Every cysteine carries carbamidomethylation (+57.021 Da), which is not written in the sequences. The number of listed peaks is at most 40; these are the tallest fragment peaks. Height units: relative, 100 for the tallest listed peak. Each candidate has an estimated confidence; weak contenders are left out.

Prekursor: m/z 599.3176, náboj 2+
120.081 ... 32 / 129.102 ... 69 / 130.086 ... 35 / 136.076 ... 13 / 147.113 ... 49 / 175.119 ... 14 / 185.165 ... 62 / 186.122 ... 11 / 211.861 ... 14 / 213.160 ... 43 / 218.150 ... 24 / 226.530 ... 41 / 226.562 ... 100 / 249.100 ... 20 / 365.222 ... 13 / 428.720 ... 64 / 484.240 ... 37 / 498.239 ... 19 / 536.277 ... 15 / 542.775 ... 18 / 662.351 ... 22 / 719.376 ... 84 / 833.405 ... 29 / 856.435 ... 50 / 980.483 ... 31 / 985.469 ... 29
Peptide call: IVEHGPEAFAK
Estimated probability: 99%
Modified residues: none | Chemical formula: C55H84N14O16 | Theoretical neutral mass: 1196.6190 Da | Intensity explained: 72% | Bonds covered: 8 of 10 | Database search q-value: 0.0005 | Precursor neutral mass: 1196.621 Da | Stretches of unproven order: P6-A8
Explained peaks: 120.081 (Imm-F); 129.102 (y1-H2O); 130.086 (y1-NH3); 147.113 (y1); 185.165 (a2); 213.160 (b2); 218.150 (y2); 365.222 (y3); 428.720 (y8++); 484.240 (y9-H2O++); 536.277 (b5); 542.775 (y10++); 662.351 (y6); 719.376 (y7); 856.435 (y8); 980.483 (b9); 985.469 (y9)

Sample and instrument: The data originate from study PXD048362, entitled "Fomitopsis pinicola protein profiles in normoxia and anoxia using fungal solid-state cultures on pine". Taxonomy: Fomitopsis pinicola. Proteins run briefly into SDS-PAGE, excised as a single band, trypsin digested; peptides analysed by LC-MS/MS on an Orbitrap (Q-Exactive HF / Exploris 480). Protease used: trypsin. Instrument of acquisition: Orbitrap Exploris 480.